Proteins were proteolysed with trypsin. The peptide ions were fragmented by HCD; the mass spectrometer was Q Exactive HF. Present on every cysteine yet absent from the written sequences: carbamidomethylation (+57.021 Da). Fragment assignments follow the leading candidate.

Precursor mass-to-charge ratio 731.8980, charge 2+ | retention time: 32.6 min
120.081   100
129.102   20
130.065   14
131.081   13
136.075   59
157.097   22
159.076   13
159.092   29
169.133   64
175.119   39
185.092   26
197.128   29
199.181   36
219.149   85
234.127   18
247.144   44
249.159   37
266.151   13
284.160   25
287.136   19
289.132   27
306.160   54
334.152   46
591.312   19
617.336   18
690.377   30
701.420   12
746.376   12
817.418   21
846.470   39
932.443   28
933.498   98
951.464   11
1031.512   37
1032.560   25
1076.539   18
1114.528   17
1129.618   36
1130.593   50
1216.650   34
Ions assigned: 120.081: imm(F); 129.102: GV-CO internal; 157.097: GV internal; 169.133: PV-CO internal; 175.119: y1; 185.092: SP internal; 197.128: PV internal; 219.149: a2; 247.144: b2; 266.151: VSP-H2O internal; 284.160: VSP internal; 287.136: y2-NH3; 591.312: y5; 690.377: y6; 846.470: y8; 933.498: y9; 1032.560: y10; 1129.618: y11; 1216.650: y12
Call: FVSPVSGVVTSVER
Chance of being right: 99%
Mods: none
Elemental formula: C65H107N17O21
Theoretical neutral mass: 1461.7827 Da
Precursor mass error: -0.9 ppm
Stretches of unproven order: F1-V2, G7-V8, T10-E13
Probable co-eluting peptide: WFVVDAEGQTVGR, 2+, precursor 732.37. Ions: 334.152: b2; 617.336: y6; 746.376: y7; 817.418: y8; 932.443: y9; 1031.512: y10